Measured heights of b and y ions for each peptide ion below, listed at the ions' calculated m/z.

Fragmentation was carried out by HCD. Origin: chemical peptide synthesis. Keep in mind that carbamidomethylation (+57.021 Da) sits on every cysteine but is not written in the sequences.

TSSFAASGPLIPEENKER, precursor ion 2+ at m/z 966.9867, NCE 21
[175.119,0.04] = y1+,
[494.225,0.04] = b5+,
[546.299,0.04] = y4+,
[565.262,0.04] = b6+,
[652.294,0.06] = b7+,
[684.859,0.06] = y12++,
[709.315,0.06] = b8+,
[720.378,0.09] = y13++,
[755.897,0.05] = y14++,
[829.431,0.04] = y15++,
[872.947,0.09] = y16++,
[901.437,1.00] = y7+,
[919.452,0.08] = b10+,
[1014.521,0.19] = y8+,
[1032.536,0.32] = b11+,
[1224.658,0.25] = y10+,
[1281.680,0.21] = y11+,
[1368.712,0.19] = y12+,
[1439.749,0.10] = y13+,
[1510.786,0.03] = y14+

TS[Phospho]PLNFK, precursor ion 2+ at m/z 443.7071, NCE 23
[147.113,0.08] = y1+,
[269.053,0.57] = b2+,
[294.181,0.08] = y2+,
[309.684,0.15] = y5++,
[408.224,0.09] = y3+,
[479.190,0.01] = b4+,
[521.308,0.08] = y4+,
[593.233,0.02] = b5+,
[618.361,1.00] = y5+,
[785.359,0.07] = y6+

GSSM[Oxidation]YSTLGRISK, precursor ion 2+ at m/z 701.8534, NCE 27
[145.061,0.03] = b2+,
[147.113,0.20] = y1+,
[232.093,0.10] = b3+,
[234.145,0.44] = y2+,
[347.229,0.18] = y3+,
[379.128,0.18] = b4+,
[503.330,0.10] = y4+,
[528.743,0.12] = b10++,
[542.192,0.12] = b5+,
[560.352,0.70] = y5+,
[585.285,0.07] = b11++,
[586.311,0.39] = y10++,
[629.827,0.67] = y11++,
[673.343,0.12] = y12++,
[673.436,0.30] = y6+,
[774.483,0.51] = y7+,
[861.515,1.00] = y8+,
[1024.579,0.70] = y9+,
[1056.478,0.14] = b10+,
[1169.562,0.26] = b11+,
[1256.594,0.20] = b12+

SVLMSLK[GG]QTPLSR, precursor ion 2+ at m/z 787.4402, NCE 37
[175.119,0.19] = y1+,
[187.108,0.78] = b2+,
[262.151,0.10] = y2+,
[300.192,0.52] = b3+,
[351.201,0.04] = y6++,
[375.235,0.03] = y3+,
[472.288,0.65] = y4+,
[518.264,0.03] = b5+,
[528.812,0.06] = y8++,
[573.336,0.40] = y5+,
[701.394,0.58] = y6+,
[943.532,0.71] = y7+,
[1056.616,0.38] = y8+,
[1143.648,1.00] = y9+,
[1274.688,0.48] = y10+,
[1387.773,0.20] = y11+

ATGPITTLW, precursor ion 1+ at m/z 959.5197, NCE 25
[205.097,0.05] = y1+,
[318.181,0.16] = y2+,
[327.166,0.05] = b4+,
[419.229,0.03] = y3+,
[440.250,0.54] = b5+,
[520.277,0.36] = y4+,
[541.298,0.51] = b6+,
[642.346,0.56] = b7+,
[730.413,0.25] = y6+,
[755.430,1.00] = b8+,
[787.435,0.34] = y7+,
[888.483,0.02] = y8+

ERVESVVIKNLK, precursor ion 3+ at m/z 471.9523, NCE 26
[147.113,0.47] = y1+,
[251.671,0.04] = y4++,
[260.197,0.09] = y2+,
[286.151,0.02] = b2+,
[301.151,0.06] = b5++,
[308.213,0.25] = y5++,
[350.685,0.06] = b6++,
[357.747,0.43] = y6++,
[374.240,0.20] = y3+,
[385.219,0.03] = b3+,
[400.219,0.07] = b7++,
[407.281,0.06] = y7++,
[450.797,0.08] = y8++,
[502.335,0.48] = y4+,
[514.262,0.11] = b4+,
[520.809,0.03] = b9++,
[564.853,0.03] = y10++,
[577.830,0.09] = b10++,
[601.294,0.64] = b5+,
[615.419,0.89] = y5+,
[634.372,0.14] = b11++,
[700.362,1.00] = b6+,
[714.487,0.48] = y6+,
[799.431,0.34] = b7+,
[813.556,0.03] = y7+,
[912.515,0.09] = b8+